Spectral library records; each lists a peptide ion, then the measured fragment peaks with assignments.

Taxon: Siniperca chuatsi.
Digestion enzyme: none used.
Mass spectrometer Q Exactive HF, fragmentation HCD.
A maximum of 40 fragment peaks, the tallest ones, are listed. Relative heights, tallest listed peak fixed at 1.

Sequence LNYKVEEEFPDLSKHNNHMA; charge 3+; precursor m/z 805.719
    102.055 0.13 "imm. E"
    104.053 0.09 "imm. M"
    110.072 0.20 "imm. H"
    120.081 0.28 "imm. F"
    129.102 1.00
    136.076 0.22 "imm. Y"
    183.113 0.10 "int(LS-H2O)"
    199.072 0.08
    200.140 0.07 "a2"
    201.123 0.13 "int(LS)"
    211.108 0.11 "b2-NH3"
    213.087 0.15 "int(PD)"
    221.095 0.07 "y2"
    226.155 0.10
    227.066 0.09
    228.134 0.47 "b2"
    229.118 0.07 "int(VE)"
    240.135 0.09
    241.082 0.07 "int(EE-H2O)"
    259.092 0.11 "int(EE)"
    292.165 0.20 "int(YK)"
    358.156 0.10 "y3"
    388.137 0.06 "int(EEE)"
    391.191 0.08 "b3"
    526.257 0.07 "y9^2"
    618.366 0.09 "b5"
    632.299 0.12 "y11^2"
    715.316 0.07
    715.816 0.09
    723.289 0.12 "y6"
    724.328 0.30
    756.330 0.06
    796.854 0.08
    797.343 0.10
    807.430 0.23
    938.423 0.07 "y8"
    948.939 0.07 "y16^2"
    949.428 0.08
    1005.488 0.09 "b8"
    1263.591 0.13 "y11"
How sure: 99%